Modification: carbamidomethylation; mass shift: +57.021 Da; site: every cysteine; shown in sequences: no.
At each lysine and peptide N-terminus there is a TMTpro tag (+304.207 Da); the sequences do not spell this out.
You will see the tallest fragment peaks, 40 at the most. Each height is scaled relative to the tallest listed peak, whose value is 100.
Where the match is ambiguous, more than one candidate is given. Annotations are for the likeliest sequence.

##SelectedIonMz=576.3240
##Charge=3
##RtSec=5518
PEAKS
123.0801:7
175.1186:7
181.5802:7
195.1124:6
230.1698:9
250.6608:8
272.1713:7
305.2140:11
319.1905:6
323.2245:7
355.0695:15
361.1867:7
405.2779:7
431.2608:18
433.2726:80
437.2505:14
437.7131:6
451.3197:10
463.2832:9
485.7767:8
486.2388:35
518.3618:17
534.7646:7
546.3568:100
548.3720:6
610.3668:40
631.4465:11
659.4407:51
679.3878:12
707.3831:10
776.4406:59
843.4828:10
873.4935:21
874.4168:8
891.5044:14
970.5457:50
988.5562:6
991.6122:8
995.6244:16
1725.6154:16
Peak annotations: 175.1186 [y1]; 272.1713 [y2]; 610.3668 [y5]; 874.4168 [y7]; 437.7131 [y7(2+)]; 486.2388 [y8(2+)]; 534.7646 [y9(2+)]; 433.2726 [b1]; 546.3568 [b2]; 659.4407 [b3]; 679.3878 [y6-98]; 776.4406 [y7-98]; 873.4935 [y8-98]; 437.2505 [y8-98(2+)]; 970.5457 [y9-98]; 485.7767 [y9-98(2+)]; 405.2779 [a1]; 518.3618 [a2]; 631.4465 [a3]; 195.1124 [PP internal]; 305.2140 [whole tag]
Proposed sequence: QLLPPPS[+79.9663]PQLPR, probability 99%
Modified residues: phosphorylation on S7; Monoisotopic mass: 1725.9503 Da; Error: -0.1 ppm; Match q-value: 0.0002; Organism: Mus musculus; Order not fixed by the main ion series: P6-S7, P8-L10

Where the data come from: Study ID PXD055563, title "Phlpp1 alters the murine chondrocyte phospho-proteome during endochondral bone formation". Sample species: Mus musculus. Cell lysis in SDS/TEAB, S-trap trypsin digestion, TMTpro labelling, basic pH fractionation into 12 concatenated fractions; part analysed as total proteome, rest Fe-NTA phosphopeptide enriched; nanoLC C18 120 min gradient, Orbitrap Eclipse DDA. Recorded for this sample: material: chondrocytes; extract: phosphopeptide enriched (Fe-NTA); fraction: 03. Digestion enzyme: trypsin.